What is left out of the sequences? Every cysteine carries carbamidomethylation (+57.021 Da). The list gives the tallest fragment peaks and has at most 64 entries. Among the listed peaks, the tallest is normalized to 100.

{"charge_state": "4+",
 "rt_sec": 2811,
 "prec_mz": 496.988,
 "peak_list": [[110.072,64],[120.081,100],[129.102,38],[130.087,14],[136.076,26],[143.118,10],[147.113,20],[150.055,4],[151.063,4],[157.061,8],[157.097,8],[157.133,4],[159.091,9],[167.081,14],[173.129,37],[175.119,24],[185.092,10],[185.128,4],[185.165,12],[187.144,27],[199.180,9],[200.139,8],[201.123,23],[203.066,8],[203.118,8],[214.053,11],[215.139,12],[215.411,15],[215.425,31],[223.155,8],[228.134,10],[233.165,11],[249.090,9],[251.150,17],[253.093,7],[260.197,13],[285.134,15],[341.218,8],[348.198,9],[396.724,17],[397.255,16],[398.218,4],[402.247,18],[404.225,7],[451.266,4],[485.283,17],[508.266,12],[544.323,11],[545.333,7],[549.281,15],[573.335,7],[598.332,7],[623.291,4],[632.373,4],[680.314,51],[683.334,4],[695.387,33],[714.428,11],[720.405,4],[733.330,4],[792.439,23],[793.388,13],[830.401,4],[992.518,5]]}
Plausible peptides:
1) TM(ox)M(ox)FLAEHDYGLFHLK	0.90
Formula: C91H133N21O25S2
Source protein: Protein virilizer homolog (VIRMA, Q69YN4)
Position in protein: 1350-1365
Taxon: Homo sapiens
Order not shown by the fragments: T1-M2, M3-H8, D9-Y10, G11-L12
Assigned peaks: 120.081 (immonium F) | 110.072 (immonium H) | 129.102 (y1-H2O) | 136.076 (immonium Y) | 147.113 (y1) | 397.255 (y3) | 130.087 (y1-NH3) | 260.197 (y2) | 544.323 (y4) | 714.428 (y6) | 185.092 (b2-CH4SO) | 249.090 (b2) | 992.518 (y8) | 398.218 (int LFH)

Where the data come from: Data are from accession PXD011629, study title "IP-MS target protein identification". Experimental condition: material: SDS-PAGE gel band of immunoprecipitate; treatment: immunoprecipitation with monoclonal antibody; extract: antibody pull-down, in-gel digest. For digestion, trypsin was used. Fragmentation: HCD.